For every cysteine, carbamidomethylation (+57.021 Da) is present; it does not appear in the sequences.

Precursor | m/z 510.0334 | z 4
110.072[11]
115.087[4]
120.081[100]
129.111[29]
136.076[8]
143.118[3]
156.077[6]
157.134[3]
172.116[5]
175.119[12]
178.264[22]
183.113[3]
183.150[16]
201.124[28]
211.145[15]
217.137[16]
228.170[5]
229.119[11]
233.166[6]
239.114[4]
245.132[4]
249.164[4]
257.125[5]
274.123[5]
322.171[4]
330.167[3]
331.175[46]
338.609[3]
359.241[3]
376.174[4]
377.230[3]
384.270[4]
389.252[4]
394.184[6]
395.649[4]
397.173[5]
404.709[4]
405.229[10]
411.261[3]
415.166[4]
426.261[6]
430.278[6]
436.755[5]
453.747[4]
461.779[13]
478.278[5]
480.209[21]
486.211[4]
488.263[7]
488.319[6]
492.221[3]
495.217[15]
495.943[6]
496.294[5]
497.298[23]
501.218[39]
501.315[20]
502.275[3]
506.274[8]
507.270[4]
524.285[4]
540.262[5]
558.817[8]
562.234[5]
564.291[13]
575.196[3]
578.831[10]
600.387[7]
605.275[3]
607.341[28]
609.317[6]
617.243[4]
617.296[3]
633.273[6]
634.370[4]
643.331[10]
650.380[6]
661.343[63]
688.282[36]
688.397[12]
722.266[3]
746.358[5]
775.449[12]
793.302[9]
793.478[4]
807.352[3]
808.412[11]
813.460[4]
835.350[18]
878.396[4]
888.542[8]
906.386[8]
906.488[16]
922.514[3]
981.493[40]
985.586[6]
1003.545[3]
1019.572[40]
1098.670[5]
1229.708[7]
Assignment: MLNIHPSLLPLFPGLHTH (99%)
Mods: none; Elemental formula: C96H149N25O22S; Calculated mass: 2036.1030 Da; Share of listed intensity explained: 38%; Source protein: Phosphoribosylglycinamide formyltransferase (purN, Q2KA46); Residues: 91-108; Taxon: Rhizobium etli; Precursor neutral mass: 2036.104 Da
Fragment annotation: immonium F = 120.081, y6 = 661.343, y6^2+ = 331.175, b9 = 1019.572, a2 = 217.137, b8 = 906.488, y5 = 564.291, immonium H = 110.072, y7 = 808.412, y6-18 = 643.331, int PGLHT = 506.274, b10^2+ = 558.817, b11 = 1229.708, y3 = 394.184, b5 = 609.317, y1 = 156.077, y2 = 257.125, int LNIH = 478.278, b8^2+ = 453.747, y4 = 507.270, b2 = 245.132, y3-18 = 376.174, y2-18 = 239.114, y7^2+ = 404.709, y6-18^2+ = 322.171, b15-18^2+ = 813.460, int PSLL = 411.261

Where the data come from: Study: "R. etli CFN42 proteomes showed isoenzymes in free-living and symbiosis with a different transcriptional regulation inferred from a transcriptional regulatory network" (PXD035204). The sample was obtained from Rhizobium etli CFN 42. Recorded for this sample: strain: CFN42; material: free-living cells; setting: free-living culture; time: 6 h growth; medium: minimal medium with ammonium chloride and succinate. The enzyme used for digestion was trypsin. The instrument was LTQ, and the fragmentation method was HCD.